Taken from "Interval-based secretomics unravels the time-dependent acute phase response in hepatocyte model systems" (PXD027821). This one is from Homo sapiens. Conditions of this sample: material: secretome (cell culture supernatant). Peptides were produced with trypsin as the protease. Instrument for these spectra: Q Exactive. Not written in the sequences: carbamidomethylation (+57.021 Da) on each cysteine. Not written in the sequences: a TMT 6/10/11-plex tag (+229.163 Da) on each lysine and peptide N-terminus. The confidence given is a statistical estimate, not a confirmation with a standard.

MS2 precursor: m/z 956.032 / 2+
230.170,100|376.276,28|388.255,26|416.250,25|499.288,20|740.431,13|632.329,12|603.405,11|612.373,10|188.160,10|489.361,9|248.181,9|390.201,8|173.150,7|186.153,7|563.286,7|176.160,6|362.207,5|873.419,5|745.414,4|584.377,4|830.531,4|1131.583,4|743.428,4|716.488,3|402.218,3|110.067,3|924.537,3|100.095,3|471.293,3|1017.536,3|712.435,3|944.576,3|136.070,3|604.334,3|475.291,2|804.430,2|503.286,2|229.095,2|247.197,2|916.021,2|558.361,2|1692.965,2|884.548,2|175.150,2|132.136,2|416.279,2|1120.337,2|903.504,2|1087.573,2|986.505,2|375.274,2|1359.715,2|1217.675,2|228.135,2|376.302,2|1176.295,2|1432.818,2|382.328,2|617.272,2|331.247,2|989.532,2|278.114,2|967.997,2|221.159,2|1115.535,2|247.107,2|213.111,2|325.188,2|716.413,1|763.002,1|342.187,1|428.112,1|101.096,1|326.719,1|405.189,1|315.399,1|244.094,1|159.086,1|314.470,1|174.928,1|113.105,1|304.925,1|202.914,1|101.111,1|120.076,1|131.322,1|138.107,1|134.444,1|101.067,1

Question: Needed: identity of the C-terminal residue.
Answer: It is lysine (K).

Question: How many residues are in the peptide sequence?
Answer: The peptide has 11 residues.

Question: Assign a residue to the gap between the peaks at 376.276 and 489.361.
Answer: It works out to 113.085, which fits leucine or isoleucine (L/I) (residue mass 113.084).

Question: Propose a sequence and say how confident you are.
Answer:
1. WM[Oxidation]IQYNNLNLK [very high, 99%]

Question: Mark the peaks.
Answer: intact tag 230.17 | y1 376.28 | a1 388.26 | b1 416.25 | b2-CH4SO 499.29 | b4-CH4SO 740.43 | y3 603.41 | b3-CH4SO 612.37 | y2 489.36 | b2 563.29 | y5 830.53 | b7-CH4SO 1131.58 | y4 716.49 | b6-CH4SO 1017.54 | y6 944.58 | b4 804.43

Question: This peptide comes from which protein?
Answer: C-1-tetrahydrofolate synthase, cytoplasmic (MTHFD1, P11586), residues 303 to 313.